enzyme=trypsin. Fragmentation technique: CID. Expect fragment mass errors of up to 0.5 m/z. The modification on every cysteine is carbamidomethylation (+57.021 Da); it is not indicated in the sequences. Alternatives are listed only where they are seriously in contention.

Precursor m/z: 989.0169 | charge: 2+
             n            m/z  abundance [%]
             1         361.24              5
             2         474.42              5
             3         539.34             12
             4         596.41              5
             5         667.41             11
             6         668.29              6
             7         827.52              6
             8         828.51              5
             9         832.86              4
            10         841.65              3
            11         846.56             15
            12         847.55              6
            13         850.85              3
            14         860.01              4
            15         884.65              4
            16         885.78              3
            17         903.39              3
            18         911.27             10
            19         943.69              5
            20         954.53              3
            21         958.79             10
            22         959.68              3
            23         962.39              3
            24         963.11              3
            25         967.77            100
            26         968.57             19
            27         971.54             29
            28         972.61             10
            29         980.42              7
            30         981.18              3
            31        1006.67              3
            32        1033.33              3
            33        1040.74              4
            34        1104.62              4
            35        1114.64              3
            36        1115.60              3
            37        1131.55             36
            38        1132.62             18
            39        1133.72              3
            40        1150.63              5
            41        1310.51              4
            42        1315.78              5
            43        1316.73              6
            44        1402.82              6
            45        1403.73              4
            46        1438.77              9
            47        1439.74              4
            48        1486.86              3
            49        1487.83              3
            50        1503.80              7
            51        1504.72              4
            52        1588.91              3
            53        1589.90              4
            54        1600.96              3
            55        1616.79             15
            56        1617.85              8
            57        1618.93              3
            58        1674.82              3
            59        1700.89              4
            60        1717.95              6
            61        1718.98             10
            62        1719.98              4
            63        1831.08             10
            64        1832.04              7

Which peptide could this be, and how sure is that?
[+43.0058]-LRLLGACGSCPSSTITLK
Estimated probability: 0.90

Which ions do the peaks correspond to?
1131.55 → b(10)
971.54 → b(9)
1616.79 → b(15)
846.56 → y(8)
539.34 → b(4)
667.41 → b(6)
1831.08 → b(17)
972.61 → b(9) iso1
911.27 → y(17)++
1438.77 → y(14)
1617.85 → b(15) iso1
1832.04 → b(17) iso1
1503.80 → b(14)
827.52 → b(7)
1402.82 → b(13)
668.29 → b(6) iso1
1717.95 → b(16)
847.55 → y(8) iso1
361.24 → y(3)
1315.78 → b(12)
596.41 → b(5)
1150.63 → y(11)
474.42 → y(4)
1700.89 → b(16)-NH3
1439.74 → y(14) iso1
884.65 → b(8)
1403.73 → b(13) iso1
1504.72 → b(14) iso1
1588.91 → a(15)
954.53 → b(9)-NH3
1114.64 → b(10)-NH3
1486.86 → b(14)-NH3
1006.67 → y(9)
1487.83 → b(14)-NH3 iso1

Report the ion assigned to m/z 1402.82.
The annotation at m/z 1402.82 is b(13), which stands for the first 13 residues (LRLLGACGSCPSS), charge 1+.

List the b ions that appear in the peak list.
b4, b5, b6, b7, b8, b9, b10, b12, b13, b14, b15, b16 and b17.

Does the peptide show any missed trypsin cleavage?
1 missed: after R2.